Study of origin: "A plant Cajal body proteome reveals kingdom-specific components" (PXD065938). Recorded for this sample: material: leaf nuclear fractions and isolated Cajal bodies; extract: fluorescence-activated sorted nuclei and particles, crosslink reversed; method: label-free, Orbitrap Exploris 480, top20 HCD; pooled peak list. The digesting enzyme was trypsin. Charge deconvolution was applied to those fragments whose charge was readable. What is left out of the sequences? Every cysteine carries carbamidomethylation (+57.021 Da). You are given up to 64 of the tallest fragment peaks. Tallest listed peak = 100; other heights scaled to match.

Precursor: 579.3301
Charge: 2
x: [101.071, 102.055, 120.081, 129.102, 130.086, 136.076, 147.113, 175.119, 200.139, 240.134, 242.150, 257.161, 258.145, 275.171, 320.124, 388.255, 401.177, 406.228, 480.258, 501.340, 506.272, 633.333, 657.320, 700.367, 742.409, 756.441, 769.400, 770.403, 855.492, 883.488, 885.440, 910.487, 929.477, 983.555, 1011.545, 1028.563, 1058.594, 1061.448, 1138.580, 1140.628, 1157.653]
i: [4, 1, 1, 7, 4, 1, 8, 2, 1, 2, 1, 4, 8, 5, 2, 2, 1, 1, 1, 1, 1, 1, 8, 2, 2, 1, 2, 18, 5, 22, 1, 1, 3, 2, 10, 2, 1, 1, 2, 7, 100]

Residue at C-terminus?
Residue: lysine (K).

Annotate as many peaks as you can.
| m/z | ion |
|---|---|
| 1157.653 | precursor |
| 883.488 | b7 |
| 770.403 | b6 |
| 1011.545 | b8 |
| 147.113 | y1 |
| 258.145 | y2-NH3 |
| 657.320 | b5 |
| 129.102 | y1-H2O |
| 855.492 | a7 |
| 275.171 | y2 |
| 101.071 | imm. Q |
| 257.161 | y2-H2O |
| 130.086 | y1-NH3 |
| 983.555 | a8 |
| 388.255 | y3 |
| 742.409 | a6 |
| 506.272 | b8²⁺ |
| 102.055 | imm. E |
| 501.340 | y4 |

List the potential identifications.
IREEEIIQK
Estimated confidence: 99%

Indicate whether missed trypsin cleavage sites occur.
1 skipped, after R2.

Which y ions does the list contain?
y1, y2, y3 and y4.

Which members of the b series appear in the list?
b5, b6, b7 and b8.